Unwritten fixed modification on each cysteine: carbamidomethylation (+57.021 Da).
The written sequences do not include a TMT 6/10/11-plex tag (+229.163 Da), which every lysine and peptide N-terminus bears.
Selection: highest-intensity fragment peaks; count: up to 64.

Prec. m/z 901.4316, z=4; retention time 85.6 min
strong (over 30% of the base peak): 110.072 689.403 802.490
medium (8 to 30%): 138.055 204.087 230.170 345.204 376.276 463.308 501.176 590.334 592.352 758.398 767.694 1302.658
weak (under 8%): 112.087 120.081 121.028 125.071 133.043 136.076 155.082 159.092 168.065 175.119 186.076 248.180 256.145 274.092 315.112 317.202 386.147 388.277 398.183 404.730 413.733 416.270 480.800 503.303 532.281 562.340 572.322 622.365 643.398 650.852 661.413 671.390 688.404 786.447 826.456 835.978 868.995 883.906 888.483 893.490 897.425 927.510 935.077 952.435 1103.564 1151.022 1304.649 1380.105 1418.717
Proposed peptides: {"SVSSVLPGCADPWNHGDTFSCTATHPESK": "99%"}
Modifications: only the fixed ones
Chemical formula: C149[13C]8H238N40[15N]2O51S2
Share of listed intensity explained: 73%
Backbone bonds with an ion: 15 of 28
Neutral mass: 3601.697 Da
Specificity: one end was not made by the enzyme
Order not shown by the fragments: P7-D11, P12-N14, G16-A23
Labelled peaks:
- 376.276: y1
- 463.308: y2
- 592.352: y3
- 345.204: y4^2
- 826.456: y5
- 413.733: y5^2
- 927.510: y6
- 883.906: y14^2
- 952.435: y15^2
- 1151.022: y18^2
- 767.694: y18^3
- 317.202: b1
- 416.270: b2
- 503.303: b3
- 590.334: b4
- 689.403: b5
- 802.490: b6
- 1302.658: b11
- 404.730: y5-H2O^2
- 572.322: b4-H2O
- 671.390: b5-H2O
- 1380.105: b24-H2O^2
- 388.277: a2
- 562.340: a4
- 155.082: internal-PG
- 315.112: internal-PGC
- 386.147: internal-PGCA
- 398.183: internal-PWN
- 501.176: internal-PGCAD
- 110.072: imm(H)
- 120.081: imm(F)
- 133.043: imm(C(cam))
- 159.092: imm(W)
- 230.170: cleaved tag

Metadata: Sample species: Canis lupus familiaris. Digested with trypsin. Recorded on Q Exactive Plus.